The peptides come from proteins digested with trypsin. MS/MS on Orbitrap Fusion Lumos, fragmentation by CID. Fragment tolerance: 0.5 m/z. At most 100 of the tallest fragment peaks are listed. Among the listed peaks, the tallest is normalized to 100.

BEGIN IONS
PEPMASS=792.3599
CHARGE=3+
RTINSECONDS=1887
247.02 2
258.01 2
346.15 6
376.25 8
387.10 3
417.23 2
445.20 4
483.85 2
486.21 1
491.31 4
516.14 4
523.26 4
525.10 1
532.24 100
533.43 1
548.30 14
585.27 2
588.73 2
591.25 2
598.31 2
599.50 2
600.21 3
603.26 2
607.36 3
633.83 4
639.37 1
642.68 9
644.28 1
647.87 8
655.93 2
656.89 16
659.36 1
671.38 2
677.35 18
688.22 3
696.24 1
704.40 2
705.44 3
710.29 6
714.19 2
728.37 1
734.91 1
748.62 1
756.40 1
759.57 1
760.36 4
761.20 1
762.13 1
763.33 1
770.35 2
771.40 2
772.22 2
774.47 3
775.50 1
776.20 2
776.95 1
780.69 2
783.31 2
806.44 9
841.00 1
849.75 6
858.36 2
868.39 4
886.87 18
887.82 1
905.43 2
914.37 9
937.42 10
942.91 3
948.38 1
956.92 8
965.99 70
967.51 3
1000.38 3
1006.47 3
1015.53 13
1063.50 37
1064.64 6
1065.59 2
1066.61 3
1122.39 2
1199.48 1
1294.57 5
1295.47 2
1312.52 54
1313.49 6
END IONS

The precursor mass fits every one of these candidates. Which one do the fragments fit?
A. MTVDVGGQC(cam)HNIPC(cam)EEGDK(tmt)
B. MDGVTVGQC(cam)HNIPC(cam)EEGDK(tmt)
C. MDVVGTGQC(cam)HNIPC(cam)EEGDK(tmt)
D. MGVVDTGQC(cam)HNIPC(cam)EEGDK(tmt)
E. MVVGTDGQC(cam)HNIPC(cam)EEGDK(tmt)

Candidate C. Compare the matched b and y ions: 25 for A, 27 for B, 30 for C, 27 for D and 26 for E.

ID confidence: 99%
Explained peaks: y7++ (532.24); y15++ (965.99); b12 (1312.52); y7 (1063.50); y13++ (886.87); y4 (677.35); b12++ (656.89); y3 (548.30); y16++ (1015.53); y14++ (937.42); y5 (806.44); b16++ (914.37); b12-H2O++ (647.87); y15-H2O++ (956.92); y1 (376.25); y7 isotope (1064.64); b3 (346.15); b12 isotope (1313.49); b12-H2O (1294.57); y2 (491.31); a8 (760.36); b4 (445.20); b17++ (942.91); b11++ (600.21); b18++ (1000.38); y16-H2O++ (1006.47); b16-H2O++ (905.43); b2 (247.02); a4 (417.23); b8-NH3 (771.40); b12-H2O isotope (1295.47); b11 (1199.48)